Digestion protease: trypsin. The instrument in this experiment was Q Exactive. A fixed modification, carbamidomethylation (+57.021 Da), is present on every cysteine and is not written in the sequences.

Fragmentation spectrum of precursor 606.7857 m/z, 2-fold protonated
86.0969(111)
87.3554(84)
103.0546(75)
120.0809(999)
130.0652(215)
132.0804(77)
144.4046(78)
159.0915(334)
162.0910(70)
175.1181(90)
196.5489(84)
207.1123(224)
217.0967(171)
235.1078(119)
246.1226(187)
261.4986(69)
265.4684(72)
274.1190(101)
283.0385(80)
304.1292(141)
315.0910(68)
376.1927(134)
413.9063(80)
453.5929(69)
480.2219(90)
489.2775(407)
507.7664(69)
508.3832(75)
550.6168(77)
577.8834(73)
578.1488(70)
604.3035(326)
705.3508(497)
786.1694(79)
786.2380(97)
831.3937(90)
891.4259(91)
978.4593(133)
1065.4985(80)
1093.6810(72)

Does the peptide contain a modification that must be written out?
None.

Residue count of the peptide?
It contains 10 residues.

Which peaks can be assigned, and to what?
* 120.08 = Imm-F
* 705.35 = y6
* 489.28 = y4
* 159.09 = Imm-W
* 604.30 = y5
* 207.11 = a2
* 246.12 = int SW-28
* 217.10 = b2-18
* 304.13 = b3-18
* 376.19 = y3
* 978.46 = y8
* 235.11 = b2
* 86.10 = Imm-L/I
* 274.12 = int SW
* 891.43 = y7
* 175.12 = y1
* 1065.50 = y9

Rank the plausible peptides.
FSSWTDLSNR (very high, 99%)

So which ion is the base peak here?
At m/z 120.0809 the ion is Imm-F, which denotes the immonium ion of phenylalanine.